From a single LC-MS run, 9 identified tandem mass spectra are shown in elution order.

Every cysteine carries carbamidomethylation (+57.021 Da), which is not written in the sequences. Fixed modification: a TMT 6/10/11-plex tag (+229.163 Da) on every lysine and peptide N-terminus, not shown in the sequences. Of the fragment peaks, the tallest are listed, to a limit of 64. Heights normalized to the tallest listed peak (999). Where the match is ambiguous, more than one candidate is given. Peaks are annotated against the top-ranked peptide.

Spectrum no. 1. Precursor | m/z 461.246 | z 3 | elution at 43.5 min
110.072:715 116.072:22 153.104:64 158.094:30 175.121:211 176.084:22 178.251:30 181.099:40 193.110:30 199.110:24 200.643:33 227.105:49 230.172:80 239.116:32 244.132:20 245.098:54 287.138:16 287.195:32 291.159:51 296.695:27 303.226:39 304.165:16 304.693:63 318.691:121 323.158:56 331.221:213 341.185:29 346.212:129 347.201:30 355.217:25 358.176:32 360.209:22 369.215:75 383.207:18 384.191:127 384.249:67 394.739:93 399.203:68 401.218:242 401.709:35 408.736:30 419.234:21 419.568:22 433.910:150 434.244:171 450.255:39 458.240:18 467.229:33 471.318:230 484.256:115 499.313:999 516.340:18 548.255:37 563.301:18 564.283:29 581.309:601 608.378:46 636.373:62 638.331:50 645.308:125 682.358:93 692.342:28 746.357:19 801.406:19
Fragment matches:
- 175.121: y1+ +R
- 304.165: y2+ +E
- 401.218: y3+ +P
- 548.255: y4+ +M(+15.99)
- 645.308: y5+ +P
- 323.158: y5++
- 746.357: y6+ +T
- 331.221: b1+ +T
- 499.313: b3+ +PA
- 636.373: b4+ +H
- 318.691: b4++
- 369.215: b5++ +T
- 158.094: y1-NH3+
- 287.138: y2-NH3+
- 383.207: y3-H2O+
- 384.191: y3-NH3+
- 484.256: y4-CH4SO+
- 581.309: y5-CH4SO+
- 291.159: y5-CH4SO++
- 682.358: y6-CH4SO+
- 360.209: b5-H2O++
- 408.736: b6-H2O++
- 303.226: a1+
- 471.318: a3+
- 608.378: a4+
- 181.099: TP-H2O internal
- 199.110: TP internal
- 227.105: PE internal
- 239.116: HT internal
- 245.098: PM(+15.99) internal
- 110.072: imm(H)
- 230.172: whole tag
Best match: TPAHTPM(+15.99)PER, probability 99%
Cleavages seen: 8 of 9; Order not fixed by the main ion series: P2-A3

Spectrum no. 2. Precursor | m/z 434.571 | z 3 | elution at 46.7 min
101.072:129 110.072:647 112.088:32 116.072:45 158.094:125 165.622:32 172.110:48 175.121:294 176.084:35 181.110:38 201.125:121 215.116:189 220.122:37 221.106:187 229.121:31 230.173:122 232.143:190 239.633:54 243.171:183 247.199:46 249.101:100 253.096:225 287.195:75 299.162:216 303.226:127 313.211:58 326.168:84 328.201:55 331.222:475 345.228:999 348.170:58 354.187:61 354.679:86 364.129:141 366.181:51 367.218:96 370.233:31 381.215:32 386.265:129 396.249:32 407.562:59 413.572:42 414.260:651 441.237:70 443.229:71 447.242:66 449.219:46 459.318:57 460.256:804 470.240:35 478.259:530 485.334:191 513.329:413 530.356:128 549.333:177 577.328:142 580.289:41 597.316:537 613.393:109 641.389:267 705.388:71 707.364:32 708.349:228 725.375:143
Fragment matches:
- 175.121: y1+ +R
- 232.143: y2+ +G
- 345.228: y3+ +I
- 460.256: y4+ +D
- 597.316: y5+ +H
- 299.162: y5++
- 725.375: y6+ +Q
- 331.222: b1+ +T
- 478.259: b2+ +M(+15.99)
- 577.328: b3+ +V
- 705.388: b4+ +Q
- 158.094: y1-NH3+
- 215.116: y2-NH3+
- 328.201: y3-NH3+
- 443.229: y4-NH3+
- 580.289: y5-NH3+
- 707.364: y6-H2O+
- 708.349: y6-NH3+
- 354.187: y6-H2O++
- 354.679: y6-NH3++
- 414.260: b2-CH4SO+
- 513.329: b3-CH4SO+
- 641.389: b4-CH4SO+
- 470.240: b6-H2O++
- 303.226: a1+
- 549.333: a3+
- 201.125: DI-CO internal
- 229.121: DI internal
- 253.096: HD internal
- 366.181: HDI internal
- 101.072: imm(Q)
- 110.072: imm(H)
- 112.088: imm(R-NH3)
- 230.173: whole tag
Best match: TM(+15.99)VQHDIGR, probability 99%
Cleavages seen: 8 of 8; Order not fixed by the main ion series: none

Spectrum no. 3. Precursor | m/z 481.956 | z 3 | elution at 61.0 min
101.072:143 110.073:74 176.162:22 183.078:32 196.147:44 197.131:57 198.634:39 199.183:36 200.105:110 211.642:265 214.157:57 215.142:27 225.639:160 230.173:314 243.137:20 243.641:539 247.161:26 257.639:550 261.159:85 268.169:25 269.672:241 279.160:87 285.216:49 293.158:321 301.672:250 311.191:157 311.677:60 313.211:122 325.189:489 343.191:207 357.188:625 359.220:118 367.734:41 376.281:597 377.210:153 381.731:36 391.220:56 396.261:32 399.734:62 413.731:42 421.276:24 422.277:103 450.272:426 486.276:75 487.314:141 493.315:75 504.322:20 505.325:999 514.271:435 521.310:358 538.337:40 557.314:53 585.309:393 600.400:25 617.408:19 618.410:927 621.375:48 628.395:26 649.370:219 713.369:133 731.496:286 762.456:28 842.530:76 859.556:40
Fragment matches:
- 376.281: y1+ +K
- 505.325: y2+ +E
- 618.410: y3+ +L
- 731.496: y4+ +I
- 859.556: y5+ +Q
- 377.210: b1+ +M(+15.99)
- 514.271: b2+ +H
- 257.639: b2++
- 585.309: b3+ +A
- 293.158: b3++
- 713.369: b4+ +Q
- 357.188: b4++
- 413.731: b5++ +I
- 487.314: y2-H2O+
- 600.400: y3-H2O+
- 842.530: y5-NH3+
- 421.276: y5-H2O++
- 450.272: b2-CH4SO+
- 521.310: b3-CH4SO+
- 649.370: b4-CH4SO+
- 762.456: b5-CH4SO+
- 486.276: a2+
- 557.314: a3+
- 200.105: AQ internal
- 215.142: LE-CO internal
- 243.137: LE internal
- 101.072: imm(Q)
- 110.073: imm(H)
- 230.173: whole tag
Best match: M(+15.99)HAQILEK, probability 99%
Cleavages seen: 7 of 7; Order not fixed by the main ion series: none

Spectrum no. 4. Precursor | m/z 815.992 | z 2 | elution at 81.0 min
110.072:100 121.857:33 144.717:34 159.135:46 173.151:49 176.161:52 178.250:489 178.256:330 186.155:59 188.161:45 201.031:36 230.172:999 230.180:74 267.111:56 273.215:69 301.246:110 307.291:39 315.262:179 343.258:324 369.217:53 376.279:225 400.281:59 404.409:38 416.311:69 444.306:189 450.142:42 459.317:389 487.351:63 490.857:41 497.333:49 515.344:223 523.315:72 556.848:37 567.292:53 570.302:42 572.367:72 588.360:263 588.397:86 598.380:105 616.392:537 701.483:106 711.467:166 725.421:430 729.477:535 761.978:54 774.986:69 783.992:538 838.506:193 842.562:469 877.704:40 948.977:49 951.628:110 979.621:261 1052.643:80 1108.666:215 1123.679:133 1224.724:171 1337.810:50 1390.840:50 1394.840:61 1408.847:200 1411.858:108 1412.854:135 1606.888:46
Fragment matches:
- 376.279: y1+ +K
- 523.315: y2+ +M(+15.99)
- 343.258: b1+ +L
- 444.306: b2+ +T
- 515.344: b3+ +A
- 616.392: b4+ +T
- 729.477: b5+ +L
- 842.562: b6+ +L
- 979.621: b7+ +H
- 1108.666: b8+ +E
- 459.317: y2-CH4SO+
- 588.360: y3-CH4SO+
- 725.421: y4-CH4SO+
- 838.506: y5-CH4SO+
- 1052.643: y7-CH4SO+
- 1123.679: y8-CH4SO+
- 1224.724: y9-CH4SO+
- 497.333: b3-H2O+
- 598.380: b4-H2O+
- 711.467: b5-H2O+
- 315.262: a1+
- 416.311: a2+
- 487.351: a3+
- 588.397: a4+
- 701.483: a5+
- 951.628: a7+
- 783.992: p-CH4SO++
- 110.072: imm(H)
- 230.172: whole tag
Best match: LTATLLHEM(+15.99)K, probability 99%
Cleavages seen: 9 of 9; Order not fixed by the main ion series: none

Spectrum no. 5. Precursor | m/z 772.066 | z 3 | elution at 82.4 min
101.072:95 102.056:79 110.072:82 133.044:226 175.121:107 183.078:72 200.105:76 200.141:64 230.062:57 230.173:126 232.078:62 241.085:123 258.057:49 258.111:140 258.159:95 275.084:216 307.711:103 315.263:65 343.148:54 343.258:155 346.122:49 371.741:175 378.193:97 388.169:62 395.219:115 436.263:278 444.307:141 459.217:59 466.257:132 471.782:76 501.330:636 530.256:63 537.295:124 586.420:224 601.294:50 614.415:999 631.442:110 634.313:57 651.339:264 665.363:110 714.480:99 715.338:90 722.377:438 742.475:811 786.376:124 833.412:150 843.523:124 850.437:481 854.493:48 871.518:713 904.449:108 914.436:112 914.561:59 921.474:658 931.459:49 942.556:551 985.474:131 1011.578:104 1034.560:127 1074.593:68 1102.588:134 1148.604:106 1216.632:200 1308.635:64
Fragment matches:
- 175.121: y1+ +R
- 459.217: y3+ +HM(+15.99)
- 530.256: y4+ +A
- 601.294: y5+ +A
- 715.338: y6+ +N
- 786.376: y7+ +A
- 914.436: y8+ +Q
- 985.474: y9+ +A
- 343.258: b1+ +L
- 444.307: b2+ +T
- 501.330: b3+ +G
- 614.415: b4+ +L
- 742.475: b5+ +Q
- 871.518: b6+ +E
- 942.556: b7+ +A
- 1102.588: b8+ +C
- 1216.632: b9+ +N
- 258.159: y2-CH4SO+
- 395.219: y3-CH4SO+
- 466.257: y4-CH4SO+
- 537.295: y5-CH4SO+
- 651.339: y6-CH4SO+
- 722.377: y7-CH4SO+
- 850.437: y8-CH4SO+
- 921.474: y9-CH4SO+
- 1034.560: y10-CH4SO+
- 1148.604: y11-CH4SO+
- 1308.635: y12-CH4SO+
- 854.493: b6-NH3+
- 315.263: a1+
- 586.420: a4+
- 714.480: a5+
- 843.523: a6+
- 914.561: a7+
- 1074.593: a8+
- 200.105: AQ internal
- 232.078: AC internal
- 258.111: QE internal
- 275.084: CN internal
- 346.122: ACN internal
- 388.169: CNL internal
- 101.072: imm(Q)
- 102.056: imm(E)
- 110.072: imm(H)
- 133.044: imm(C(cam))
- 230.173: whole tag
Best match: LTGLQEACNLAQANAAHM(+15.99)R, probability 99%
Cleavages seen: 17 of 18; Order not fixed by the main ion series: H17-M18

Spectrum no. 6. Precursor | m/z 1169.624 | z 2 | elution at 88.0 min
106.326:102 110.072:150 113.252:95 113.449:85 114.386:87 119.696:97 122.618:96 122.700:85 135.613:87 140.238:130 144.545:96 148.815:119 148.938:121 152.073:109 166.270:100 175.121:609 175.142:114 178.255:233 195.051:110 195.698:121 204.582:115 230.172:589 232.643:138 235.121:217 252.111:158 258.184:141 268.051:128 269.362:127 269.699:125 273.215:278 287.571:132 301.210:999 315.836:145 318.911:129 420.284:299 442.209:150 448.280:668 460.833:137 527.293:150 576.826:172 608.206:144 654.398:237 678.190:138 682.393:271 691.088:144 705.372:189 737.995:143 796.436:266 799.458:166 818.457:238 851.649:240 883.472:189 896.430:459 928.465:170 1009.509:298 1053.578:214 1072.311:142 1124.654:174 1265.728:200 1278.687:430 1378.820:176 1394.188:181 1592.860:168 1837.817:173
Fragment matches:
- 175.121: y1+ +R
- 301.210: b1+ +A
- 448.280: b2+ +F
- 682.393: b4+ +PH
- 796.436: b5+ +N
- 883.472: b6+ +S
- 1053.578: b8+ +IG
- 1265.728: b10+ +VI
- 1378.820: b11+ +L
- 896.430: y9-CH4SO+
- 1009.509: y10-CH4SO+
- 1278.687: y13-CH4SO+
- 1592.860: y16-CH4SO+
- 273.215: a1+
- 420.284: a2+
- 654.398: a4+
- 110.072: imm(H)
- 230.172: whole tag
Best match: AFPHNSIGVILPAGSNPM(+15.99)DR, probability 90%
Cleavages seen: 9 of 19; Order not fixed by the main ion series: P3-H4, I7-G8, V9-I10, P12-D19

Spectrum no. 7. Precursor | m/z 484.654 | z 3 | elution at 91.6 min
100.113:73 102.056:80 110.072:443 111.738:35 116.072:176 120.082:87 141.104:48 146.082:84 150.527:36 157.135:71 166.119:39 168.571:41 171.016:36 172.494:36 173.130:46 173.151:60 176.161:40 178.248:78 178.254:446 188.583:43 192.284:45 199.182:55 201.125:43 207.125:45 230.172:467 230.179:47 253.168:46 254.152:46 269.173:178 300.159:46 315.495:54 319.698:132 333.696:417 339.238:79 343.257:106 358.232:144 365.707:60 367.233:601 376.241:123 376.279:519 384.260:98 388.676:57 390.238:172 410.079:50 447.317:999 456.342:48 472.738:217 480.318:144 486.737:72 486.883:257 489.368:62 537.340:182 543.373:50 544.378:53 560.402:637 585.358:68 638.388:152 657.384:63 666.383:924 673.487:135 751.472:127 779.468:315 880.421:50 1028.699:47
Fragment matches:
- 376.279: y1+ +K
- 447.317: y2+ +A
- 560.402: y3+ +L
- 673.487: y4+ +L
- 367.233: b1+ +H
- 480.318: b2+ +I
- 537.340: b3+ +G
- 269.173: b3++
- 666.383: b4+ +E
- 333.696: b4++
- 779.468: b5+ +L
- 390.238: b5++
- 543.373: y3-NH3+
- 339.238: a1+
- 638.388: a4+
- 751.472: a5+
- 300.159: IGE internal
- 102.056: imm(E)
- 110.072: imm(H)
- 230.172: whole tag
Best match: HIGELLLAK, probability 99%
Cleavages seen: 8 of 8; Order not fixed by the main ion series: none

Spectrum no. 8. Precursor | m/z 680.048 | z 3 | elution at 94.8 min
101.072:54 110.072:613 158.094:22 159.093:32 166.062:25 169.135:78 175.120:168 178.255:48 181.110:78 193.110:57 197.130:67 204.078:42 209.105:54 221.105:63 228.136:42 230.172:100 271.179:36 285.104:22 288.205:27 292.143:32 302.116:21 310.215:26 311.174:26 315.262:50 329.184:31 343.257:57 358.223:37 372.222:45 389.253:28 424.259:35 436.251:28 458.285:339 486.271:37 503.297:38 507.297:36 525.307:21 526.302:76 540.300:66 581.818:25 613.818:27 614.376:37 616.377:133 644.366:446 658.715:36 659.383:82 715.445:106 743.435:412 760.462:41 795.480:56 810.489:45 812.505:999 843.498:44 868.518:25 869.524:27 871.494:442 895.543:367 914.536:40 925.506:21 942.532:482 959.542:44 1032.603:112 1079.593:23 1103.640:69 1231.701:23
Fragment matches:
- 175.120: y1+ +R
- 288.205: y2+ +L
- 389.253: y3+ +T
- 503.297: y4+ +N
- 616.377: y5+ +L
- 715.445: y6+ +V
- 812.505: y7+ +P
- 959.542: y8+ +M(+15.99)
- 343.257: b1+ +I
- 458.285: b2+ +D
- 644.366: b3+ +W
- 743.435: b4+ +V
- 871.494: b5+ +Q
- 942.532: b6+ +A
- 1079.593: b7+ +H
- 540.300: b7++
- 613.818: b8++ +M(+15.99)
- 158.094: y1-NH3+
- 271.179: y2-NH3+
- 486.271: y4-NH3+
- 795.480: y7-NH3+
- 895.543: y8-CH4SO+
- 1032.603: y9-CH4SO+
- 1103.640: y10-CH4SO+
- 1231.701: y11-CH4SO+
- 925.506: b6-NH3+
- 315.262: a1+
- 843.498: a5+
- 914.536: a6+
- 658.715: p-CH4SO+++
- 169.135: PV-CO internal
- 181.110: AH-CO internal
- 197.130: PV internal
- 209.105: AH internal
- 228.136: VQ internal
- 285.104: HM(+15.99) internal
- 302.116: DW internal
- 310.215: PVL internal
- 311.174: LNT-H2O internal
- 329.184: LNT internal
- 424.259: PVLN internal
- 525.307: PVLNT internal
- 101.072: imm(Q)
- 110.072: imm(H)
- 159.093: imm(W)
- 230.172: whole tag
Best match: IDWVQAHM(+15.99)PVLNTLR, probability 99%
Cleavages seen: 14 of 14; Order not fixed by the main ion series: none

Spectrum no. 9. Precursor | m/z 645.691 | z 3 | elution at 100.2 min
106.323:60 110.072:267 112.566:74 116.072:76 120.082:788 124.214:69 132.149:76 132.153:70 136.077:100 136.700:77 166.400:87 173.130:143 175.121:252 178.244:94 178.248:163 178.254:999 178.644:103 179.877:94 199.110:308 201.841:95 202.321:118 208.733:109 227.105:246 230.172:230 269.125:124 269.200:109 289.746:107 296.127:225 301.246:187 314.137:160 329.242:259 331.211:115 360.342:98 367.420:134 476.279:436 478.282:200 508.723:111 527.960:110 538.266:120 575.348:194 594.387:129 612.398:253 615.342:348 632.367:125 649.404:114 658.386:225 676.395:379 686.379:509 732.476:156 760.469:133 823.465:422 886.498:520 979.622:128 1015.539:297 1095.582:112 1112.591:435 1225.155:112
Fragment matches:
- 175.121: y1+ +R
- 331.211: y3+ +GV
- 478.282: y4+ +F
- 615.342: y5+ +H
- 686.379: y6+ +A
- 886.498: y8+ +SI
- 1015.539: y9+ +E
- 1112.591: y10+ +P
- 329.242: b1+ +V
- 476.279: b2+ +M(+15.99)
- 575.348: b3+ +V
- 676.395: b4+ +T
- 823.465: b5+ +F
- 612.398: b4-CH4SO+
- 658.386: b4-H2O+
- 301.246: a1+
- 199.110: PE-CO internal
- 227.105: PE internal
- 296.127: PES-H2O internal
- 314.137: PES internal
- 110.072: imm(H)
- 120.082: imm(F)
- 230.172: whole tag
Best match: VM(+15.99)VTFPESIAHFGVR, probability 99%
Cleavages seen: 12 of 14; Order not fixed by the main ion series: S8-I9, G13-V14

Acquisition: Derived from Desulfitobacterium hafniense DCB-2. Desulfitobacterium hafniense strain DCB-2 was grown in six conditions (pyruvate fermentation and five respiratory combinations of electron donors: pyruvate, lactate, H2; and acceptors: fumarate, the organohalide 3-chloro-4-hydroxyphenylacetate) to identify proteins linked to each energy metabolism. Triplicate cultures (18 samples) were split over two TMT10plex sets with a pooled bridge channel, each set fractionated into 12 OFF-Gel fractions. Experimental condition: strain: DCB-2; material: cells; extract: OFF-Gel peptide fraction; fraction: 09. The digestion used trypsin. Run on Orbitrap Fusion Lumos, fragmented with HCD.